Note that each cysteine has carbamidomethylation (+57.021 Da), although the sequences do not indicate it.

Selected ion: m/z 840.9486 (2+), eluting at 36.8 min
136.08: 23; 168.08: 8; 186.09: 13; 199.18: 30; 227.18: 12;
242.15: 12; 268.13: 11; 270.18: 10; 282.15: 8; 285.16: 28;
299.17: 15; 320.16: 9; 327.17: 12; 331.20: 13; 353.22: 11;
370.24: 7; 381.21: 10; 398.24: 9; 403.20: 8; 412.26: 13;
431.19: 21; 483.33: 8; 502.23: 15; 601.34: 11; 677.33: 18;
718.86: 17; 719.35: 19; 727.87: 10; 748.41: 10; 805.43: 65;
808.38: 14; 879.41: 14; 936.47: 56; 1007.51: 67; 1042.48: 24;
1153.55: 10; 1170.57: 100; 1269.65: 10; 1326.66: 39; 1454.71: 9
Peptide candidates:
* LLQGVYAMGFNRPSK	99%
Mods: none | Molecular formula: C76H121N21O20S | Monoisotopic mass: 1679.8817 Da | Cleavages seen: 10 of 14 | Measured neutral mass: 1679.883 Da
Peak labels:
  1170.57 y10+
  1007.51 y9+
  805.43 y7+
  936.47 y8+
  1326.66 y12+
  199.18 a2+
  285.16 internal QGV
  136.08 imm Y
  719.35 y13-NH3++
  718.86 y13-H2O++
  299.17 internal LQG
  331.20 y3+
  412.26 b4+
  186.09 internal QG
  242.15 internal LQ
  227.18 b2+
  601.34 y5+
  1153.55 y10-NH3+
  1269.65 y11+
  727.87 y13++
  748.41 y6+
  1454.71 y13+
  398.24 internal LQGV
  320.16 internal GVY

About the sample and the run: Sample origin: Homo sapiens. Note that fragmentation was by HCD.